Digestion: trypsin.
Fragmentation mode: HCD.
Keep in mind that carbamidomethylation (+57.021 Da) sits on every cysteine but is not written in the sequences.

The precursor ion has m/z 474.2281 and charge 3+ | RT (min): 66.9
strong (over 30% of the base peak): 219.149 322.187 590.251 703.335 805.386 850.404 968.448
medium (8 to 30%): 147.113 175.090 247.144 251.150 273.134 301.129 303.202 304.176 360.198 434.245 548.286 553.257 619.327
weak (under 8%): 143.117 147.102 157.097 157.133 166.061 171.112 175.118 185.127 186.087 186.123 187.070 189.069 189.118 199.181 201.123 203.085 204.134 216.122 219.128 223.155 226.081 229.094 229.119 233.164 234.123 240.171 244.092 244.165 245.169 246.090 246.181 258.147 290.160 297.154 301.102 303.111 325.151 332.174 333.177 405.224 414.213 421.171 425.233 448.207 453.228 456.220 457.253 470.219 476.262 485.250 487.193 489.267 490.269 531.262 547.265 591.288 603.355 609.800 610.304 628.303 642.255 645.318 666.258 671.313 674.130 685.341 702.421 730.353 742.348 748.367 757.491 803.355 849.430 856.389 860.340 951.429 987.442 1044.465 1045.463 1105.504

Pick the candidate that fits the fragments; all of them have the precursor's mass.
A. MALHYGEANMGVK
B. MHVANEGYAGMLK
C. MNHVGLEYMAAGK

Answer: A
b and y ion matches: 16 for A, 3 for B and 4 for C.

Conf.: near certain
Peak labels: y1 147.113, a2 175.090, b2 203.085, y2 246.181, internal NMG 303.111, y3 303.202, internal ALH 322.187, internal LHY 414.213, internal YGEA 421.171, a4 425.233, y4 434.245, b4 453.228, internal ALHY 485.250, internal HYGE 487.193, y5-NH3 531.262, y5 548.286, y10 2+ 553.257, y11 2+ 609.800, y11 2+ iso1 610.304, y6 619.327, y12 2+ 645.318, y7-H2O 730.353, y7 748.367, y8 805.386, y9-NH3 951.429, y9 968.448, b9 987.442, y10 1105.504